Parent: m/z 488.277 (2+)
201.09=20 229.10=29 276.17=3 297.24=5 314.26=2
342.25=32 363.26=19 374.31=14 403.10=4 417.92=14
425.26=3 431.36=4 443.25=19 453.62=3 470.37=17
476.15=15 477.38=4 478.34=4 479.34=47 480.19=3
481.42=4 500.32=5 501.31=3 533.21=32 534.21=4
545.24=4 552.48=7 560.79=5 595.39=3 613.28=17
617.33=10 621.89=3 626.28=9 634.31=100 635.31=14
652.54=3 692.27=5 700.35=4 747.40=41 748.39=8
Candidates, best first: {"DLITGLSTR": "confident"}
Monoisotopic mass: 974.5397 Da
Share of listed intensity explained: 81%
Backbone bonds with an ion: 6 of 8
Precursor neutral mass: 974.539 Da
Order not shown by the fragments: D1-L2, T8-R9
Annotated peaks: 634.31 y6, 479.34 precursor-H2O 2+, 747.40 y7, 342.25 b3, 533.21 y5, 229.10 b2, 201.09 a2, 443.25 b4, 363.26 y3, 613.28 b6, 476.15 y4, 374.31 y7 2+, 635.31 y6 M+1, 617.33 y6-NH3, 748.39 y7 M+1, 500.32 b5, 700.35 b7, 534.21 y5 M+1, 276.17 y2, 595.39 b6-H2O, 425.26 b4-H2O, 314.26 a3

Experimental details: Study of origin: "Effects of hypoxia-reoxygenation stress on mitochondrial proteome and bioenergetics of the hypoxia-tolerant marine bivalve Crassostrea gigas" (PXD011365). Species: Magallana gigas. Sample conditions: material: gill mitochondria; extract: phosphoprotein-enriched mitochondrial proteins. Enzyme: trypsin. Fragments were measured at unit resolution, so match them within 0.5 m/z.